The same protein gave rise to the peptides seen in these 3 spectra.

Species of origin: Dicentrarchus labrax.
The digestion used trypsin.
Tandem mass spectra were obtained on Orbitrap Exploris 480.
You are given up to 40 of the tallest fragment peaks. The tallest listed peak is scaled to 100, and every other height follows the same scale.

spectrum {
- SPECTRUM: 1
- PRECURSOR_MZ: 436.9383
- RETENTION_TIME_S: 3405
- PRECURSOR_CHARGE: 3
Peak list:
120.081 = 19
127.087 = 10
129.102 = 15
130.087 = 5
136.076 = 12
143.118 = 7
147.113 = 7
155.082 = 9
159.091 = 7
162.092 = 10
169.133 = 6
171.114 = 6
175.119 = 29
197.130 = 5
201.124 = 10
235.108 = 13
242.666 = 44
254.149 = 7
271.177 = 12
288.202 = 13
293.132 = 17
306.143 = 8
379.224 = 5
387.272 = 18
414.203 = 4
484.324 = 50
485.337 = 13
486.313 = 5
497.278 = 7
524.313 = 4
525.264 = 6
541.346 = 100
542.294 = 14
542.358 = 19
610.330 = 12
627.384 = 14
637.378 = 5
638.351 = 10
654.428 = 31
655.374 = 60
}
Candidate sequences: {"KNELGILGPVIR": "99%"}
Interpreted peaks: 127.087 GP-CO internal, 143.118 LG-CO internal, 155.082 GP internal, 169.133 PV-CO internal, 171.114 LG internal, 175.119 y1, 197.130 PV internal, 242.666 y4++, 254.149 GPV internal, 271.177 y5++, 288.202 y2, 387.272 y3, 484.324 y4, 525.264 b5-NH3, 541.346 y5, 542.294 b5, 627.384 a6, 638.351 b6-NH3, 654.428 y6, 655.374 b6

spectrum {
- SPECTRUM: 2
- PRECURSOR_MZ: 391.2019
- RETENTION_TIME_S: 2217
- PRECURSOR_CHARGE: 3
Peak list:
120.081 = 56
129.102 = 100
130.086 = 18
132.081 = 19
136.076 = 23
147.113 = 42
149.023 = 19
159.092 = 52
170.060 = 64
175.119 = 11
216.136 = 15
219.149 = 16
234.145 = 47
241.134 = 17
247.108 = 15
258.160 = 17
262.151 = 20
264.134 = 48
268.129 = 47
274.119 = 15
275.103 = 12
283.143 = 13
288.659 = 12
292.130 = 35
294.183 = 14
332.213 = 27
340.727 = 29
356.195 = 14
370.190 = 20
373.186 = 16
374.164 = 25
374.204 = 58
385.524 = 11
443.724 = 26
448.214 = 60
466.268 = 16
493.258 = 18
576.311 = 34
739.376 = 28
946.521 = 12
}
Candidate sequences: {"WVFYKGESR": "99%"}
Interpreted peaks: 120.081 imm. F, 136.076 imm. Y, 159.092 imm. W, 175.119 y1, 258.160 a2, 262.151 y2, 288.659 y5++, 370.190 y6++, 373.186 y3-H2O, 374.164 y3-NH3, 385.524 precursor-NH3+++, 443.724 y7++, 448.214 y4, 493.258 y8++, 576.311 y5, 739.376 y6

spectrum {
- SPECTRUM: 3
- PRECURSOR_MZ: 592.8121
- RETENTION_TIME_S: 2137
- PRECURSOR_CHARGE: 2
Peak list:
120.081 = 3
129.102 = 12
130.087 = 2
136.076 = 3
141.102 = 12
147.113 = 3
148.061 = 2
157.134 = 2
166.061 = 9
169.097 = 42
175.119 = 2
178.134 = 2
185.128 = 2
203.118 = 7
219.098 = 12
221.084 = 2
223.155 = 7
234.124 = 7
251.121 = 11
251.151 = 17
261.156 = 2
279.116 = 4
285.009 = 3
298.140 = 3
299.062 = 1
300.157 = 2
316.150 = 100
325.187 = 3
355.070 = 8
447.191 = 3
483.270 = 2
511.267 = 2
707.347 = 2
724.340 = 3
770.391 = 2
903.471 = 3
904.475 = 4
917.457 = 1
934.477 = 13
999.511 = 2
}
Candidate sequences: {"LHPINWYNK": "99%"}
Interpreted peaks: 129.102 y1-H2O, 130.087 y1-NH3, 136.076 imm. Y, 147.113 y1, 223.155 a2, 251.151 b2, 261.156 y2, 724.340 y5, 917.457 y7-NH3, 934.477 y7

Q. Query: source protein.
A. ferroxidase (f5, A0A8C4P120).